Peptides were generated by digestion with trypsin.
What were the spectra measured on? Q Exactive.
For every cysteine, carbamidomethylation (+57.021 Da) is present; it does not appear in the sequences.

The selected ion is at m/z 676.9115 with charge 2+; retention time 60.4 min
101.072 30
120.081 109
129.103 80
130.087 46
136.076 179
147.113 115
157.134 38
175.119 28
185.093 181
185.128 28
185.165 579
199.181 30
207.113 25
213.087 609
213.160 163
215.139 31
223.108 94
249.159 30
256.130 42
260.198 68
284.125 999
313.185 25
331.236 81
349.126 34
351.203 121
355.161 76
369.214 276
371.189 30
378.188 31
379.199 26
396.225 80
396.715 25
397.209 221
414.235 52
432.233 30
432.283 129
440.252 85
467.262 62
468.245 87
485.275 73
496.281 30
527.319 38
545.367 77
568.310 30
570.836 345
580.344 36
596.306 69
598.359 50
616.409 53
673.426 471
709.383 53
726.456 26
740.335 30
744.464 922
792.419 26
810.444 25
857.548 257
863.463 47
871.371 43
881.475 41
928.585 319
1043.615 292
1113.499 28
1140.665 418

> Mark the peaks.
284.125: int PDA, 744.464: y8, 213.087: int PD, 185.165: a2, 673.426: y7, 1140.665: y12, 570.836: y12^2, 928.585: y10, 1043.615: y11, 857.548: y9, 397.209: int IPDA, 185.093: int PD-CO, 213.160: b2, 432.283: y4, 147.113: y1, 468.245: int PDAIA, 331.236: y3, 129.103: y1-H2O, 545.367: y5, 260.198: y2, 616.409: y6, 130.087: y1-NH3, 157.134: int AI-CO, 215.139: int LT, 496.281: b5, 185.128: int AI, 726.456: y8-H2O, 313.185: int AIAG

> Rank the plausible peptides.
1. VIPDAIAGALTALK, probability 0.99

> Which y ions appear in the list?
y1, y2, y3, y4, y5, y6, y7, y8, y9, y10, y11 and y12.

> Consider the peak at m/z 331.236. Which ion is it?
Identity of m/z 331.236: y3 - the last 3 residues (ALK), charge 1+.

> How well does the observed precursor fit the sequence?
theoretical_mz=676.9110; error=+0.7 ppm.

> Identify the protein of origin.
NAD-dependent epimerase/dehydratase domain-containing protein (FUG_LOCUS202761, A0A2H3H007, Gibberella zeae), residues 105 to 118.